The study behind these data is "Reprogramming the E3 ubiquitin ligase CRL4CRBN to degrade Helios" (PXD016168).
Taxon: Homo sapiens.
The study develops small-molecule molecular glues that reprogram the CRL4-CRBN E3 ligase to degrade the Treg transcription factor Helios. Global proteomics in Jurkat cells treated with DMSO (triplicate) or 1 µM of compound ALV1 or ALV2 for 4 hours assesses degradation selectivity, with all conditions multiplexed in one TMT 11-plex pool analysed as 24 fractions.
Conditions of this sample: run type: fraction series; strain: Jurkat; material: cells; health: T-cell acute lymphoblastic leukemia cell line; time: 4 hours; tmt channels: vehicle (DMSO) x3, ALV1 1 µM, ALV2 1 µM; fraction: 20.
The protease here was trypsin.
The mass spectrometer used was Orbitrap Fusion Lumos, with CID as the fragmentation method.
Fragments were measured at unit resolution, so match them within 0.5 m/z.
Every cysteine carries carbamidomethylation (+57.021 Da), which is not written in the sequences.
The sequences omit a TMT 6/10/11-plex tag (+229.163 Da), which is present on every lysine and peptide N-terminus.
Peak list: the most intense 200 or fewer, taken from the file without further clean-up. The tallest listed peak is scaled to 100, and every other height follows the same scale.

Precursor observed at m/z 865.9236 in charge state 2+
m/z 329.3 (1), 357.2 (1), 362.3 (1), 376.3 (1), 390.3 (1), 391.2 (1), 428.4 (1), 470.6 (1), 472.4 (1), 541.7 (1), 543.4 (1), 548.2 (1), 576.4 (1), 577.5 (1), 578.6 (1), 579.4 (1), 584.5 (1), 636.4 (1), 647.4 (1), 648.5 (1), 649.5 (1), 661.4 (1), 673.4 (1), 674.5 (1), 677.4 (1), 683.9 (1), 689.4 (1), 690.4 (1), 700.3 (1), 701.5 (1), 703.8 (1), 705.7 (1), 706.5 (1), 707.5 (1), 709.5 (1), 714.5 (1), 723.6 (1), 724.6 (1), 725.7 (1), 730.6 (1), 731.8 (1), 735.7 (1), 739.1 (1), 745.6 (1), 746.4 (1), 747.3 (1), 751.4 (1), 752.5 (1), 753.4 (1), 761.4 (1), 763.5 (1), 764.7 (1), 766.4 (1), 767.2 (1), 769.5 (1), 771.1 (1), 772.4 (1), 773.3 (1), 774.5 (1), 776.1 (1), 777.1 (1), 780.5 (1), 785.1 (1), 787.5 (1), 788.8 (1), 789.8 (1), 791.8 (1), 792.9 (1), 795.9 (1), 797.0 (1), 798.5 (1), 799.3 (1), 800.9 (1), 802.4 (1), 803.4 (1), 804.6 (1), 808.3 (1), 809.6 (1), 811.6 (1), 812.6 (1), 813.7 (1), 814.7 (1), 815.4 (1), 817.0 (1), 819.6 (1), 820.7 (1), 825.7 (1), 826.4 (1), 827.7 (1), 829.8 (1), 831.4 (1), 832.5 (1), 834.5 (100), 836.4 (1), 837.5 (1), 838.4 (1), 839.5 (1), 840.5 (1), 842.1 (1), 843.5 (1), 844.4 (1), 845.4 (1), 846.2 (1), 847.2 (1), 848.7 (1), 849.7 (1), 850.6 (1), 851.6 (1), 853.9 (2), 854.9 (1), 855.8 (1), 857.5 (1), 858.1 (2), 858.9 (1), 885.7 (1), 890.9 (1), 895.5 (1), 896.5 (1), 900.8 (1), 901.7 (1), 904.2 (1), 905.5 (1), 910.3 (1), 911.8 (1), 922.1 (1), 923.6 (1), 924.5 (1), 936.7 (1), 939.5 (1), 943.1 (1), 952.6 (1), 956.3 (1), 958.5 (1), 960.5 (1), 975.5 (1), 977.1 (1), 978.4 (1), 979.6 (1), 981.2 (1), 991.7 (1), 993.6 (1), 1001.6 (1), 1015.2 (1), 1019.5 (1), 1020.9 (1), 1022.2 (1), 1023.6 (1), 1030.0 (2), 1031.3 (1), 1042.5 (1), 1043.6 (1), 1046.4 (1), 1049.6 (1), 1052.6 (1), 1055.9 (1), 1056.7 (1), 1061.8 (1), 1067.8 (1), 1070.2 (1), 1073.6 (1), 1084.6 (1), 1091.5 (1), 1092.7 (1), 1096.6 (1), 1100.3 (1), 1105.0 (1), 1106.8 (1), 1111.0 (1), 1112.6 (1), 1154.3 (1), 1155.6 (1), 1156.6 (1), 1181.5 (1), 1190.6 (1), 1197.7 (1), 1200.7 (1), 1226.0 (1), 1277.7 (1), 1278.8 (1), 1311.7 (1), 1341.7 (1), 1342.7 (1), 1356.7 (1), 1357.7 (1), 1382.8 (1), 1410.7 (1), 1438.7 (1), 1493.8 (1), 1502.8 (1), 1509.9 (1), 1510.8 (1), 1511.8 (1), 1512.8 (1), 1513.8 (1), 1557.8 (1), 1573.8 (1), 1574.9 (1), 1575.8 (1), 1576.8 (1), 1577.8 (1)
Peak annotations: nothing assigned
Matches:
1. CWIFSCLNVM(ox)R [low, 60%]